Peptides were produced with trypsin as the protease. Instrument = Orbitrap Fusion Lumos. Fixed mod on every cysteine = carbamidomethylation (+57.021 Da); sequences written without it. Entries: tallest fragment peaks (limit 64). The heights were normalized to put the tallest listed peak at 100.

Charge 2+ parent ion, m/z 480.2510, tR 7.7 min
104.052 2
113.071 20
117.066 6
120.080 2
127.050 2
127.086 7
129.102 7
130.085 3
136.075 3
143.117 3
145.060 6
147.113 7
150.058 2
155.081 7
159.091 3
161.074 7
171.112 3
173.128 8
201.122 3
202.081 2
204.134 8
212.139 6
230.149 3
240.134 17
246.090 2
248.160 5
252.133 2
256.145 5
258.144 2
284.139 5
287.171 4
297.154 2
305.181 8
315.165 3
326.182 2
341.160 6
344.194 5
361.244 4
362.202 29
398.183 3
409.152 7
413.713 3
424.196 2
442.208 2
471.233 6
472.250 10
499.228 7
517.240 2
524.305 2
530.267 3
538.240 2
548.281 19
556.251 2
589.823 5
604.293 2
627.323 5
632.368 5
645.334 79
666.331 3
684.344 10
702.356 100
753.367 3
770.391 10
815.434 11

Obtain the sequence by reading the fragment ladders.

The neutral mass of the precursor (m/z 480.2510, 2+) is 958.487 Da.

Reading from the C-terminal end, the y series starts at water plus a proton (19.018):
y1 147.113: +128.095 = K
y2 204.134: +57.021 = G
y3 305.181: +101.047 = T
y4 362.202: +57.021 = G
y5 548.281: +186.079 = W
y6 645.334: +97.053 = P
y7 702.356: +57.022 = G
y8 815.434: +113.078 = L/I
From the final y ion to the full peptide (MH+): 144.06 = a gap that could be G + S

b ladder as read from the N-terminus, with a proton (1.007) as the base:
b2 145.060: +144.053 = a gap that could be G + S
b3 258.144: +113.084 = L/I
b4 315.165: +57.021 = G

From these steps alone: (144.053 Da)LGPWGTGK. L stands for leucine or isoleucine, which have the same mass.

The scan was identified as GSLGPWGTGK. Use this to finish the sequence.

Gap 144.053 -> GS (144.053)
Peptide mass: 958.487 Da (calculated).

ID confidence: 0.99
Ions assigned: 117.066 -> a2, 127.050 -> b2-H2O, 127.086 -> internal GP-CO, 129.102 -> y1-H2O, 130.085 -> y1-NH3, 143.117 -> internal LG-CO, 145.060 -> b2, 147.113 -> y1, 155.081 -> internal GP, 159.091 -> immonium W, 171.112 -> internal LG, 173.128 -> internal SL-CO, 201.122 -> internal SL, 204.134 -> y2, 230.149 -> a3, 240.134 -> b3-H2O, 256.145 -> internal PW-CO, 258.144 -> b3, 284.139 -> internal PW, 287.171 -> y3-H2O, 297.154 -> b4-H2O, 305.181 -> y3, 315.165 -> b4, 341.160 -> internal GPW, 344.194 -> y4-H2O, 362.202 -> y4, 398.183 -> internal GPWG, 442.208 -> internal PWGT, 499.228 -> internal PWGTG, 530.267 -> y5-H2O, 548.281 -> y5, 627.323 -> y6-H2O, 645.334 -> y6, 684.344 -> y7-H2O, 702.356 -> y7, 815.434 -> y8